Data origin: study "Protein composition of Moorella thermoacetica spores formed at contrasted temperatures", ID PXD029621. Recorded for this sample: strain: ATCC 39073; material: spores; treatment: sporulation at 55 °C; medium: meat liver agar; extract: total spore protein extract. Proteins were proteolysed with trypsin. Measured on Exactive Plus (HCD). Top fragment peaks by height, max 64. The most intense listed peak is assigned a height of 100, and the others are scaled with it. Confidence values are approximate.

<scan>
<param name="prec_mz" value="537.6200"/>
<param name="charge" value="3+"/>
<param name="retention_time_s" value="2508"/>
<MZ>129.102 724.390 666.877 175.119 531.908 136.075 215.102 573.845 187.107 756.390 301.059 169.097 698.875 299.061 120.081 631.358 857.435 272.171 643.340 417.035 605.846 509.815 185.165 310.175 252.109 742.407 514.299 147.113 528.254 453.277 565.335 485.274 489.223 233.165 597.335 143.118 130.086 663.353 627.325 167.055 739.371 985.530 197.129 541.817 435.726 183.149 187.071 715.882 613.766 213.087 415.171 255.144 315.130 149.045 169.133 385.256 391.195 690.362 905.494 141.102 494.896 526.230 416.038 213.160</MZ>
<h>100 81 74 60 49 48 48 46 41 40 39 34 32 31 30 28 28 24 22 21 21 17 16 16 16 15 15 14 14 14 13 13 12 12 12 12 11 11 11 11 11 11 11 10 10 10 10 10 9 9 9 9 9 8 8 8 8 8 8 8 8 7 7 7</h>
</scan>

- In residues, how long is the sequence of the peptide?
  13 amino acid residues.

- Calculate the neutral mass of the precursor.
  The value is 1609.838 Da, the product of (m/z − 1.00728) and 3.

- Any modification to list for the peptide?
  Yes, the peptide carries oxidation on M10.

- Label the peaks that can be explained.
  175.119	y1
187.107	a2
215.102	b2
315.130	int ADQ
453.277	y7-CH4SO++
485.274	y7++
509.815	y8-CH4SO++
541.817	y8++
573.845	y9-CH4SO++
597.335	y9-NH3++
605.846	y9++
631.358	y10-CH4SO++
663.353	y10++
666.877	y11-CH4SO++
690.362	y11-NH3++
698.875	y11++
724.390	y12-CH4SO++
756.390	y12++

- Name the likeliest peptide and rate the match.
  VDADQLIQLM[+15.9949]HRR
Probability correct: 99%

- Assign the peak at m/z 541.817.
  Identity of m/z 541.817: y8++ - the last 8 residues (LIQLMHRR), charge 2+.

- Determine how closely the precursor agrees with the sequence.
  The deviation from the calculated m/z of 537.6192 is +1.4 ppm.